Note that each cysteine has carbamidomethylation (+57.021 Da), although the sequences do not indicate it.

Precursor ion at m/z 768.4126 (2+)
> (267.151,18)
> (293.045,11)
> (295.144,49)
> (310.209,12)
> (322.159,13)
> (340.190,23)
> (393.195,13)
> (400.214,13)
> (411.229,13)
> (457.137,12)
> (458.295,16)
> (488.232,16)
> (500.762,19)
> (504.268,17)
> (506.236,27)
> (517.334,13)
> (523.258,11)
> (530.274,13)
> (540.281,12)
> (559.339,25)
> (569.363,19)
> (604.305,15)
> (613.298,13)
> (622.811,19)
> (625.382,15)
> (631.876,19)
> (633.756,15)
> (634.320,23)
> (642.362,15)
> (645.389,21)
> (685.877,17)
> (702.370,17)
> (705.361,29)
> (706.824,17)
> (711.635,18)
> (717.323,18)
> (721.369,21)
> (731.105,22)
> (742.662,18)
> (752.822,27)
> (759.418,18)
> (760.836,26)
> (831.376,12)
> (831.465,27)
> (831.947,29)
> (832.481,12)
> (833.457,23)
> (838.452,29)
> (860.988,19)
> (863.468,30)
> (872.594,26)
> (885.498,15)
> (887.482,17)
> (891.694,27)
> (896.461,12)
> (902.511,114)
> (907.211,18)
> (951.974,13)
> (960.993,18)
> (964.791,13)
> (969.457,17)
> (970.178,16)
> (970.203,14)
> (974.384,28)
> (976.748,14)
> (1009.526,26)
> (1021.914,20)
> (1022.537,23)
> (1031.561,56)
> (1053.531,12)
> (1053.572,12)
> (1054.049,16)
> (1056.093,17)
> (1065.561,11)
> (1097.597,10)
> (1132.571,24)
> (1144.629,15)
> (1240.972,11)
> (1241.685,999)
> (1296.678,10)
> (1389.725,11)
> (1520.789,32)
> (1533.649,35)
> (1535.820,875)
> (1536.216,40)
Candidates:
1. FFPLEAWQIGKK[Lactyl] [40%]
2. FFPLEAWQIGK[Lactyl]K [35%]
The fragments leave the site open.
Observed mass: 1534.811 Da
Interpreted peaks for the first candidate:
517.334 y4
645.389 y5
831.465 y6
902.511 y7
1031.561 y8
1144.629 y9
1241.685 y10
295.144 b2
634.320 b5
705.361 b6
1132.571 b9
885.498 y7-NH3
685.877 y11-H2O²⁺
267.151 a2
759.418 prec-H2O²⁺
1535.820 prec

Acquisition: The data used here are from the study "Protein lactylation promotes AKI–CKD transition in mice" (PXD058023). Derived from Mus musculus. Recorded for this sample: material: kidney. Protein digestion was performed with trypsin. These spectra were measured on timsTOF Pro. The peak lists were processed by MaxQuant, which moves fragments of known charge to their 1+ m/z.